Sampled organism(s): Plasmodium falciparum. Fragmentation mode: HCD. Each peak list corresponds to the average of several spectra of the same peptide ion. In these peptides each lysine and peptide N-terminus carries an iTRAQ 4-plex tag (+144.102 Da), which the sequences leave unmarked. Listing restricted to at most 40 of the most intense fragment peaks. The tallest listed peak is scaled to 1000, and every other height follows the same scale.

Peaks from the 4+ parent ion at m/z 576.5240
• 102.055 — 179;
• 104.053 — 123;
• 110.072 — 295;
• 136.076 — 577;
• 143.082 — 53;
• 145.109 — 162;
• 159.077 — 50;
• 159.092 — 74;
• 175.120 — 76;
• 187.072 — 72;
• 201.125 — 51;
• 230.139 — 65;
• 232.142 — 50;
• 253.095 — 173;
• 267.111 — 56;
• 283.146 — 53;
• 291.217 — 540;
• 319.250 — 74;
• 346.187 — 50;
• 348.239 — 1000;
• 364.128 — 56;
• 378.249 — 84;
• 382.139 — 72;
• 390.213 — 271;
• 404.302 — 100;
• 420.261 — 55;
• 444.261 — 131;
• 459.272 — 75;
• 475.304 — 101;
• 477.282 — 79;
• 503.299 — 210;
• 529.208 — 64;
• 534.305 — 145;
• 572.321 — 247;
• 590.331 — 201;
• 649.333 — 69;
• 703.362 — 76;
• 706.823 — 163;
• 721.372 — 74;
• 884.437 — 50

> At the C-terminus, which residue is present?
The residue is lysine (K).

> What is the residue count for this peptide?
A total of 18 residues.

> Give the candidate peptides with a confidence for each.
STGISMYFEHDLEDGEGK
Certainty: firm

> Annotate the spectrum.
| m/z | ion |
|---|---|
| 102.055 | imm(E) |
| 104.053 | imm(M) |
| 110.072 | imm(H) |
| 136.076 | imm(Y) |
| 145.109 | whole tag |
| 159.077 | TG internal |
| 187.072 | GE internal |
| 201.125 | IS internal |
| 230.139 | y3-H2O 2+ |
| 232.142 | b1 |
| 253.095 | HD internal |
| 267.111 | EH internal |
| 291.217 | y1 |
| 348.239 | y2 |
| 364.128 | EHD-H2O internal |
| 382.139 | EHD internal |
| 390.213 | b3 |
| 459.272 | y3-H2O |
| 475.304 | a4 |
| 477.282 | y3 |
| 503.299 | b4 |
| 529.208 | SMYF internal |
| 534.305 | y4 |
| 572.321 | b5-H2O |
| 590.331 | b5 |
| 649.333 | y5 |
| 703.362 | b6-H2O |
| 706.823 | b11 2+ |
| 721.372 | b6 |
| 884.437 | b7 |

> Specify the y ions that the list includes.
y1, y2, y3, y4 and y5.

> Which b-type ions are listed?
b1, b3, b4, b5, b6, b7 and b11.

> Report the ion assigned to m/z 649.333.
Identity of m/z 649.333: y5 - the last 5 residues (DGEGK), charge 1+.